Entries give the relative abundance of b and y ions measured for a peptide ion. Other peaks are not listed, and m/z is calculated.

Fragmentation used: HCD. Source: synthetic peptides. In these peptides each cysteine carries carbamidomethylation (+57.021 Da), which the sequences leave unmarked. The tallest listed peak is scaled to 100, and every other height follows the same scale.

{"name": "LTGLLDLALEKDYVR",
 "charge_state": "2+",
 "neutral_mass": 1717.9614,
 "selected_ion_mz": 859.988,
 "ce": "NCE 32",
 "peak_mz": [175.12,215.14,272.16,274.19,385.24,437.25,497.27,498.33,552.28,553.81,611.33,613.36,667.87,680.37,724.41,726.44,752.92,797.48,803.45,809.42,910.56,922.50,993.54,1106.62,1221.65,1282.73,1334.73,1445.79,1447.82,1504.84,1605.88],
 "relInt": [16,19,51,5,38,38,4,7,17,13,14,21,25,33,12,3,37,6,28,42,2,65,97,57,100,5,65,2,3,17,3],
 "ion": ["y1","b2","b3","y2","b4","y3","y8++","b5","y4","y9++","y10++","b6","y11++","y5","y12++","b7","y13++","b8","y14++","y6","b9","y7","y8","y9","y10","b12","y11","b13","y12","y13","y14"]}

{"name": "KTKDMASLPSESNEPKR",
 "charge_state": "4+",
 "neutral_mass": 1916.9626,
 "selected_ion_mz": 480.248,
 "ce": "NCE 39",
 "peak_mz": [175.12,200.64,230.15,237.14,303.21,322.18,348.51,365.70,400.27,430.22,473.27,473.73,522.26,529.31,597.30,604.31,643.35,675.35,730.38,762.38,859.43,875.47,946.46,1043.51],
 "relInt": [100,7,5,4,10,2,25,14,52,6,5,30,56,16,4,6,19,9,41,15,30,5,56,7],
 "ion": ["y1","y3++","b2","b4++","y2","y5++","y9+++","y6++","y3","y7++","b4","y8++","y9++","y4","y16+++","b5","y5","b6","y6","b7","y7","b8","y8","y9"]}

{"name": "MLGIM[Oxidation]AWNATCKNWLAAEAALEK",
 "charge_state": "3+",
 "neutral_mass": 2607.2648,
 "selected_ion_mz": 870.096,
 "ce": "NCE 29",
 "peak_mz": [147.11,245.13,276.16,302.15,389.24,415.24,460.28,531.31,562.27,633.31,660.36,672.37,697.32,731.39,752.38,754.35,802.43,802.91,819.39,838.43,847.39,895.45,903.93,915.51,988.49,1004.47,1024.01,1097.52,1101.59,1154.07,1182.58,1215.64,1239.12,1503.76,1604.81],
 "relInt": [18,48,11,66,20,11,12,17,10,11,21,4,4,39,13,7,100,13,8,19,15,37,4,64,52,8,62,75,31,6,90,24,10,12,6],
 "ion": ["y1","b2","y2","b3","y3","b4","y4","y5","b5","b6","y6","y12++","b12++","y7","y13++","b13++","y8","y14++","b7","y15++","b14++","y16++","b15++","y9","y17++","b9","y18++","y19++","y10","y20++","y21++","y11","y22++","y13","y14"]}

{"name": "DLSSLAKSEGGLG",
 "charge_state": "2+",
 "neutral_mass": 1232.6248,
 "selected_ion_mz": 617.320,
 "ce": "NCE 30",
 "peak_mz": [189.12,229.12,246.14,303.17,316.15,403.18,432.21,516.27,519.24,587.30,647.34,715.40,718.37,802.43,831.46,918.49,931.47,988.49,1005.52,1045.52],
 "relInt": [39,100,4,6,26,11,2,8,7,11,37,4,85,7,32,39,11,5,63,38],
 "ion": ["y2","b2","y3","y4","b3","b4","y5","b5","y6","b6","y7","b7","y8","b8","y9","y10","b9","b10","y11","b11"]}

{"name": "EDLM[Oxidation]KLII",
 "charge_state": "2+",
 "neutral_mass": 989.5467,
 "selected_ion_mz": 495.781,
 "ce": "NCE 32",
 "peak_mz": [132.10,245.08,245.19,358.16,373.69,373.75,486.36,505.20,633.29,633.40,746.38,859.46],
 "relInt": [100,21,27,8,4,4,16,14,18,13,63,16],
 "ion": ["y1","b2","y2","b3","b6++","y6++","y4","b4","b5","y5","b6","b7"]}

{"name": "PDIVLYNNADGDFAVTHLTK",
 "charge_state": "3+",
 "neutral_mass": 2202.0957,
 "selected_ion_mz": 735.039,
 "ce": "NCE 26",
 "peak_mz": [147.11,213.09,248.16,326.17,349.71,361.24,385.23,425.24,458.77,498.30,538.32,544.79,599.35,602.30,637.82,694.84,698.42,701.39,751.87,769.46,815.43,833.40,889.94,916.53,929.47,939.47,996.02,1000.51,1031.55,1053.53,1088.57,1115.54,1203.60,1274.64,1287.59,1388.68,1502.72],
 "relInt": [9,86,13,100,2,11,5,69,20,16,58,16,45,8,7,12,38,31,34,40,11,79,85,28,11,53,23,3,7,13,38,2,42,11,17,5,2],
 "ion": ["y1","b2","y2","b3","y6++","y3","y7++","b4","y8++","y4","b5","y10++","y5","y11++","y12++","y13++","y6","b6","y14++","y7","b7","y15++","y16++","y8","b8","y17++","y18++","b9","y9","y19++","y10","b10","y11","y12","b12","y13","y14"]}

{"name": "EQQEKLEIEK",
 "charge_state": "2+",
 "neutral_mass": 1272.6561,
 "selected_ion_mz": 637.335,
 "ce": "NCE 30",
 "peak_mz": [147.11,258.11,276.16,389.24,518.28,572.81,631.37,759.46,888.50,998.52,1016.56,1127.56],
 "relInt": [100,45,18,27,18,27,18,18,27,27,64,18],
 "ion": ["y1","b2","y2","y3","y4","y9++","y5","y6","y7","b8","y8","b9"]}